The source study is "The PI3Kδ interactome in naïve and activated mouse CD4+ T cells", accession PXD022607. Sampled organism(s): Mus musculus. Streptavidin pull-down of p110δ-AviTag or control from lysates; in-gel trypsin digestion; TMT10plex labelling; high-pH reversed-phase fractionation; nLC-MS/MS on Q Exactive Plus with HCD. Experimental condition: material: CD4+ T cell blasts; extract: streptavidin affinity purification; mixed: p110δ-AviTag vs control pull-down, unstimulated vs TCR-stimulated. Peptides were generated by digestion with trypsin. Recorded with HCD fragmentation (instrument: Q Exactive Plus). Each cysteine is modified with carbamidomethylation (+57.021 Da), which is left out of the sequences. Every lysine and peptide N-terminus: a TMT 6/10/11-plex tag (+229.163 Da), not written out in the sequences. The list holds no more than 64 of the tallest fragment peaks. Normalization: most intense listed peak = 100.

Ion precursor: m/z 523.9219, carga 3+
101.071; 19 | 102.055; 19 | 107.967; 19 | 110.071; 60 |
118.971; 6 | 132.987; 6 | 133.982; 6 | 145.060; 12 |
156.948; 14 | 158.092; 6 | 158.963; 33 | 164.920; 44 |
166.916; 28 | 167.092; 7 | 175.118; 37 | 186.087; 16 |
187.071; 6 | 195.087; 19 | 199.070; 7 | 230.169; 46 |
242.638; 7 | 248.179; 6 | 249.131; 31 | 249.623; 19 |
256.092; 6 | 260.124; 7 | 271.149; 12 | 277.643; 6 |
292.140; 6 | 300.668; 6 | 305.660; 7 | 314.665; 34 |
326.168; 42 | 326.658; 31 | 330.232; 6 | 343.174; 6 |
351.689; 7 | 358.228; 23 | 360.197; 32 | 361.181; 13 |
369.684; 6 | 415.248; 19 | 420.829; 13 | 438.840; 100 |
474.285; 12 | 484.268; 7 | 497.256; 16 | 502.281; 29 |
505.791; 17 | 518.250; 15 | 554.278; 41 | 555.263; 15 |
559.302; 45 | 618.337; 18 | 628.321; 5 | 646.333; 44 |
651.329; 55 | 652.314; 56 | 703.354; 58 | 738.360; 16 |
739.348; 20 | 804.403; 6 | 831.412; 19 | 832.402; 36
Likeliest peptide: QGSGSGQ[Deamidated]SPGHGQR
Confidence: 90%
Formula: C59[13C]4H101N22[15N]O24
Calculated monoisotopic mass: 1568.7494 Da
Mass error: -3.5 ppm
Intensity explained: 58%
Bond coverage: 12 of 13
Protein match: Hornerin (HRNR, Q86YZ3)
Taxon: Homo sapiens
Precursor neutral mass: 1568.744 Da
Order taken from the database: G12-Q13
Labelled peaks: imm(H) at 110.07, b6 at 703.35, y6 at 651.33, cleaved tag at 230.17, b4 at 559.30, b5 at 646.33, y6²⁺ at 326.17, y5 at 554.28, y1 at 175.12, b7 at 832.40, y3 at 360.20, y4²⁺ at 249.13, b3 at 502.28, b1 at 358.23, b2 at 415.25, imm(Q) at 101.07, GH internal at 195.09, a5 at 618.34, y4 at 497.26, y7 at 738.36, GQ internal at 186.09, precursor-NH3³⁺ at 518.25, GS internal at 145.06, a3 at 474.29, GH-CO internal at 167.09, b3-H2O at 484.27, PGH internal at 292.14, y1-NH3 at 158.09, y3-NH3 at 343.17, a7 at 804.40, a1 at 330.23, GQ[Deamidated] internal at 187.07, y7²⁺ at 369.68, y5²⁺ at 277.64, b5-H2O at 628.32